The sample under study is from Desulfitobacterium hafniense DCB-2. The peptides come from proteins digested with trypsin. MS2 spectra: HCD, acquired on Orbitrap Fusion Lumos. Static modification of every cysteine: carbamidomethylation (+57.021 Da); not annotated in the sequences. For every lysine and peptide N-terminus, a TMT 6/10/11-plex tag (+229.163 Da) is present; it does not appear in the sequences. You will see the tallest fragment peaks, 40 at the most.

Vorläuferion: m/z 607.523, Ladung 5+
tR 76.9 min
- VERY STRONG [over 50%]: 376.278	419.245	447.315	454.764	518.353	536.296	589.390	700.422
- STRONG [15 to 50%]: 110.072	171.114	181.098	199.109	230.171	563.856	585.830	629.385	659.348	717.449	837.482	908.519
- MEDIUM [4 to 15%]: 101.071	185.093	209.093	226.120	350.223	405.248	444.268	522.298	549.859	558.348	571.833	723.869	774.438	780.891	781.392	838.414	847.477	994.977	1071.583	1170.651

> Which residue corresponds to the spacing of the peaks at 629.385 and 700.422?
The spacing comes out at 71.037. That corresponds to alanine (A), residue mass 71.037.

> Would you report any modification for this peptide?
Yes, this peptide carries oxidation on M11.

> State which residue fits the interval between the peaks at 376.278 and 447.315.
They sit 71.037 apart, and that matches alanine (A) (residue mass 71.037).

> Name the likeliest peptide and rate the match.
IAGSAAHAYVM[Oxidation]ENGGTTEPTIQAAAK
Probability correct: 99%

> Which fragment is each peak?
y(2) at 447.315, b(6) at 700.422, b(8)++ at 454.764, y(3) at 518.353, y(4) at 589.390, y(1) at 376.278, b(9)++ at 536.296, b(7)++ at 419.245, b(10)++ at 585.830, imm H at 110.072, tag ion at 230.171, b(11)++ at 659.348, y(5) at 717.449, b(5) at 629.385, internal PT-H2O at 181.098, b(7) at 837.482, internal PT-CO at 171.114, internal PT at 199.109, b(8) at 908.519, b(9) at 1071.583, b(12)++ at 723.869, b(10) at 1170.651, b(4) at 558.348, b(13)++ isotope at 781.392, imm Q at 101.071, b(18)-NH3++ at 994.977, b(13)++ at 780.891

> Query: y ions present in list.
y1, y2, y3, y4 and y5.

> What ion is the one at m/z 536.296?
m/z 536.296 = b(9)++; the first 9 residues (IAGSAAHAY), charge 2+.